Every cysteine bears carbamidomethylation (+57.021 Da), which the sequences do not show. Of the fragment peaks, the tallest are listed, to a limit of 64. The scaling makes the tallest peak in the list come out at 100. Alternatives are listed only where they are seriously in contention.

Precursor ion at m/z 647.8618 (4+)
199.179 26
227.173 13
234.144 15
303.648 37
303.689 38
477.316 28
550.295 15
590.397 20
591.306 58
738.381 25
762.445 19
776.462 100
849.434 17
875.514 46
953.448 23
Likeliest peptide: IIIHIADVPTVQHVVNTFTNAASK
ID confidence: fairly confident, 90%
Modifications: none
Calculated monoisotopic mass: 2587.4122 Da
Error: +2.3 ppm
Cleavages seen: 9 of 23
Source protein: N-acetylmuramoyl-L-alanine amidase (C5615_17910, A0A2S8IQL9)
Protein positions: 217-240
Measured neutral mass: 2587.418 Da
Order not shown by the fragments: I3-H4, A6-D7, V8-V15, T19-A22, S23-K24
Annotated peaks: a2 199.179, b2 227.173, y2 234.144, b4 477.316, b5 590.397, y6 591.306, y7 738.381, b7 776.462, b16(2+) 875.514, y9 953.448

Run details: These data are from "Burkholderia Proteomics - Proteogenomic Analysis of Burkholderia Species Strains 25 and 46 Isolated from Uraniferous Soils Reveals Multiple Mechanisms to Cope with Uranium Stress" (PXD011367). The origin of the sample is Burkholderia sp. H5.7(2011). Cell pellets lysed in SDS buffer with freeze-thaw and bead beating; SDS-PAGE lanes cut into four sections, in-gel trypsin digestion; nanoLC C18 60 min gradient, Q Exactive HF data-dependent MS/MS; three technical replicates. Cleaved with trypsin.